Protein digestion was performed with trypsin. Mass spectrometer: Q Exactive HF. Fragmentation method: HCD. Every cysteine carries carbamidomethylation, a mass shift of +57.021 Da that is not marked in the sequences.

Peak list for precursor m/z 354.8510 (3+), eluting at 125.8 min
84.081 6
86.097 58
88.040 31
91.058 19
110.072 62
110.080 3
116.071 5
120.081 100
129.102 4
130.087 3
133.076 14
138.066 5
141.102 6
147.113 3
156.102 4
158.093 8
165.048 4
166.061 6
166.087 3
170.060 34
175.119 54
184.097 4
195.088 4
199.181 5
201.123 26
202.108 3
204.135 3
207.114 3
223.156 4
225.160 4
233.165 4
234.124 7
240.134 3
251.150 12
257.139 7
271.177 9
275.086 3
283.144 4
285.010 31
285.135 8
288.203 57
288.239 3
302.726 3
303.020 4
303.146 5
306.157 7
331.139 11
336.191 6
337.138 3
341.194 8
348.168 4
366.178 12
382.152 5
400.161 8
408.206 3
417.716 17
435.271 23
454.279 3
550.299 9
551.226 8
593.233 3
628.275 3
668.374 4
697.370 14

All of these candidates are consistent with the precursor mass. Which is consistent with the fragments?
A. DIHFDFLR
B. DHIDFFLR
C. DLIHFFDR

Candidate A: DIHFDFLR.

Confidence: 0.99
Labelled peaks:
y1: 175.119
y2: 288.203
y3: 435.271
y4: 550.299
y5: 697.370
y6++: 417.716
b3: 366.178
b5: 628.275
y1-NH3: 158.093
y2-NH3: 271.177
b3-H2O: 348.168
a1: 88.040
a2: 201.123
IH-CO internal: 223.156
IH internal: 251.150
HF-CO internal: 257.139
HF internal: 285.135
HFD internal: 400.161
L/I immonium: 86.097
H immonium: 110.072
F immonium: 120.081